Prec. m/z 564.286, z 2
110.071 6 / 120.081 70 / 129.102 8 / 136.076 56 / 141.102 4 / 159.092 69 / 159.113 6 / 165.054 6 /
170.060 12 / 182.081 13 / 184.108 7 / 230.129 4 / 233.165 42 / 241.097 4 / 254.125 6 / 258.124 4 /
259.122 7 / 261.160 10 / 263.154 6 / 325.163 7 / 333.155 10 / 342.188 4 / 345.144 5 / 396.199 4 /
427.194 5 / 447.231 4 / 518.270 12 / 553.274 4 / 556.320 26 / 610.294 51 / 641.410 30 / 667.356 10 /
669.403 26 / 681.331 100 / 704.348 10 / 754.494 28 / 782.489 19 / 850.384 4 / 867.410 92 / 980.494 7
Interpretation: FLWAGGRASY
Assignment confidence: secure, 99%
Lower-ranked matches: -
Chemical formula: C54H74N14O13
Theoretical neutral mass: 1126.5560 Da
Explained intensity: 67%
Bond coverage: 6 of 9
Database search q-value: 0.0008
From protein: Heterogeneous nuclear ribonucleoprotein U (HNRNPU, Q00839)
Protein positions: 318-327
Taxon: Homo sapiens
Assignments:
ion	m/z
y1	182.08
y5	553.27
y6	610.29
y7	681.33
y8	867.41
y9	980.49
b2	261.16
y8-NH3	850.38
a2	233.17
int(WA-CO)	230.13
int(WA)	258.12
int(AGGR)	342.19
F immonium	120.08
Y immonium	136.08
W immonium	159.09

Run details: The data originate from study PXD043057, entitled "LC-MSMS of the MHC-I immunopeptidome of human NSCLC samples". This one is from Homo sapiens. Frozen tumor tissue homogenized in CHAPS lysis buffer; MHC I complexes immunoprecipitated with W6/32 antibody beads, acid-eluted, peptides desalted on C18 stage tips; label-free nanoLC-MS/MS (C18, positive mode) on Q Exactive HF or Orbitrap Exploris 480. Digestion enzyme: none used.